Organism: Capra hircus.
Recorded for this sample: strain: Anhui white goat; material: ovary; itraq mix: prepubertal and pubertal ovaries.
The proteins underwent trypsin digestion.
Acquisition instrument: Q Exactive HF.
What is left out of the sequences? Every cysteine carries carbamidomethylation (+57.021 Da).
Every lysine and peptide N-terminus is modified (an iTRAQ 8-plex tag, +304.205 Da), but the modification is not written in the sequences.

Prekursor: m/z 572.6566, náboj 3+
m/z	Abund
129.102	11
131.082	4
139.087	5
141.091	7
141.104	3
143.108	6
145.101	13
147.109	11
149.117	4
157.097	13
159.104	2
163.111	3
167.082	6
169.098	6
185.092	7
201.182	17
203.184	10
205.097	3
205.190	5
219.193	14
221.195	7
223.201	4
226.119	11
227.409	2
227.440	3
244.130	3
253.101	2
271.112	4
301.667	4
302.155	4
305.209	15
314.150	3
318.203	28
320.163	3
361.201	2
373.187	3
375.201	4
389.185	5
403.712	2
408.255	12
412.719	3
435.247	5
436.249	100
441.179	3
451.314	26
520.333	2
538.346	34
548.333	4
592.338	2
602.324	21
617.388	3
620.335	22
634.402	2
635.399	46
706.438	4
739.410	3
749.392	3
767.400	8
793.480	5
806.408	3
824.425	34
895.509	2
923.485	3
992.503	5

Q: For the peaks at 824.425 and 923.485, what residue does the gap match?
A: It works out to 99.060, which fits valine (V) (residue mass 99.068).

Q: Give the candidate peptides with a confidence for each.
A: MPSFGVSAPSK
Confidence in the match: 99%

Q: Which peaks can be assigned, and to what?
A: y1 (451.314) | y2 (538.346) | y3 (635.399) | y3++ (318.203) | y4 (706.438) | y5 (793.480) | y9++ (592.338) | b1 (436.249) | b3 (620.335) | b4 (767.400) | b5 (824.425) | b6 (923.485) | y2-H2O (520.333) | y3-H2O (617.388) | b3-H2O (602.324) | b4-H2O (749.392) | b5-H2O (806.408) | b7-H2O (992.503) | a1 (408.255) | a4 (739.410) | int(GV-CO) (129.102) | int(GV) (157.097) | int(PS-H2O) (167.082) | int(AP) (169.098) | int(PS) (185.092) | int(FG) (205.097) | int(GVS-H2O) (226.119) | int(GVS) (244.130) | intact tag (305.209)

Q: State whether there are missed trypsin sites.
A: Zero.

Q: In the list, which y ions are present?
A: y1, y2, y3, y4, y5 and y9.

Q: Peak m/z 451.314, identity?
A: The peak at m/z 451.314 is the ion y1, which here means the last residue (K), charge 1+.